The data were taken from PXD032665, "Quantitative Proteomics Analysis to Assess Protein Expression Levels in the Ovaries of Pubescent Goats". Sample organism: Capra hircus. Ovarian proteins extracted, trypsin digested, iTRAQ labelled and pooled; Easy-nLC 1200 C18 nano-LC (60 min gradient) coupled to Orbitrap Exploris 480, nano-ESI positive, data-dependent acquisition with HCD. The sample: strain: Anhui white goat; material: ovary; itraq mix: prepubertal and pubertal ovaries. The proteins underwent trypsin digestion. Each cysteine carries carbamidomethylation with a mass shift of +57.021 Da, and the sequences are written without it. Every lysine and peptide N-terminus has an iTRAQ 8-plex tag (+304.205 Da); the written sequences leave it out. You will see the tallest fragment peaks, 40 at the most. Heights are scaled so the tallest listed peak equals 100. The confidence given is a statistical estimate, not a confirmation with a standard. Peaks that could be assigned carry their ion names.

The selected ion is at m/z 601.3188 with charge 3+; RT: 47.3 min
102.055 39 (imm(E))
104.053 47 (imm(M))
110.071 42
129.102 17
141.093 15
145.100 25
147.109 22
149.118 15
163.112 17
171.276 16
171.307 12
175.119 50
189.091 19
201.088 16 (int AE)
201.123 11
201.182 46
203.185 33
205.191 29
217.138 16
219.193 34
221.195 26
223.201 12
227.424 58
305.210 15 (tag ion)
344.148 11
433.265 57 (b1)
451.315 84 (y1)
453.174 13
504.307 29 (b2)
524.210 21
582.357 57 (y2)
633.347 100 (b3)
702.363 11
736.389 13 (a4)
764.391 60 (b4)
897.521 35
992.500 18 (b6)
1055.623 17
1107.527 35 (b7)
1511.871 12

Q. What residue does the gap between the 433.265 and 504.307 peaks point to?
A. The difference is 71.042, which corresponds to alanine (A), residue mass 71.037.

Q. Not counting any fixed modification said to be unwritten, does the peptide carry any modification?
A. No reportable modification.

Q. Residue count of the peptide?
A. 10 residues in total.

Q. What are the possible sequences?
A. QAEMLDDLMK, very likely

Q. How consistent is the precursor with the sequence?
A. Since the calculated m/z is 601.3264, the error works out to -12.7 ppm.

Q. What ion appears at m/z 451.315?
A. Assignment for m/z 451.315: y1, i.e. the last residue (K), charge 1+.